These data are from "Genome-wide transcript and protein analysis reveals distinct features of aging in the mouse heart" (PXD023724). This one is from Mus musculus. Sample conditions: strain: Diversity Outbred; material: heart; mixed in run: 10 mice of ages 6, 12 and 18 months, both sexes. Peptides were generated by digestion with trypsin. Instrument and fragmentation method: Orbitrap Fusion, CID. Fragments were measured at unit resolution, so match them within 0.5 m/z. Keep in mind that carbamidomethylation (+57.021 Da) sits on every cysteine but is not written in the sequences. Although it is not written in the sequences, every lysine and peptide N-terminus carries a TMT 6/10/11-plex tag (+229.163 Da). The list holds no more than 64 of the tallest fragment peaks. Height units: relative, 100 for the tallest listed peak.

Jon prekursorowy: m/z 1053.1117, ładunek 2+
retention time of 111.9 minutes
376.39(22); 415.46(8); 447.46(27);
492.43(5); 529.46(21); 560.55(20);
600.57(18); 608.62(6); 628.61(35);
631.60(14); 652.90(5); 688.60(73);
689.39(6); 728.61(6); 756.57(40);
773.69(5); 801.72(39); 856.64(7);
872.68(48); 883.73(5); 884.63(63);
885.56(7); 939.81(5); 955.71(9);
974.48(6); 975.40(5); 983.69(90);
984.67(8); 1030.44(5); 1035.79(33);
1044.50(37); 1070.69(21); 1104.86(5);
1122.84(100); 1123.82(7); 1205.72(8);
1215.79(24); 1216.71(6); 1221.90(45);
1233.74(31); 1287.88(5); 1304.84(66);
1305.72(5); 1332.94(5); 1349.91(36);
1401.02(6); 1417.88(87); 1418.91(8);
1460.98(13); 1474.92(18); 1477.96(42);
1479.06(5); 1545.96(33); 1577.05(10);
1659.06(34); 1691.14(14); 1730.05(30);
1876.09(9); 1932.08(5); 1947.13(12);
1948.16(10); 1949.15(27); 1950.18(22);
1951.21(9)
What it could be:
1. GQNVQQVSYAIGALAK, probability 99%
PTMs: only the fixed ones | Chemical formula: C88[13C]8H159N23[15N]2O27 | Calculated monoisotopic mass: 2104.2046 Da | Bonds covered: 14 of 15 | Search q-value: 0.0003 | Protein match: Myosin-7 (Myh7, Q91Z83) | Species: Mus musculus | Precursor neutral mass: 2104.209 Da | Order not shown by the fragments: G1-Q2
Peak assignments:
y9 1122.84
b7 983.69
b11 1417.88
y5 688.60
b10 1304.84
b6 884.63
y7 872.68
y10 1221.90
y12 1477.96
b5 756.57
y6 801.72
precursor-H2O^2 1044.50
y11 1349.91
b4 628.61
b14 1659.06
b13 1545.96
y8 1035.79
b9 1233.74
b15 1730.05
y2 447.46
b9-H2O 1215.79
y1 376.39
b8 1070.69
b3 529.46
y3 560.55
a4 600.57
b12 1474.92
y14 1691.14
y4 631.60
y12-NH3 1460.98
y13 1577.05
a7 955.71
b11+i 1418.91
b2 415.46
b7+i 984.67
a9 1205.72
a6 856.64
y9+i 1123.82
b6+i 885.56
a5 728.61
b11-NH3 1401.02
y9-H2O 1104.86
b10-NH3 1287.88
b10+i 1305.72
y11-NH3 1332.94
y12+i 1479.06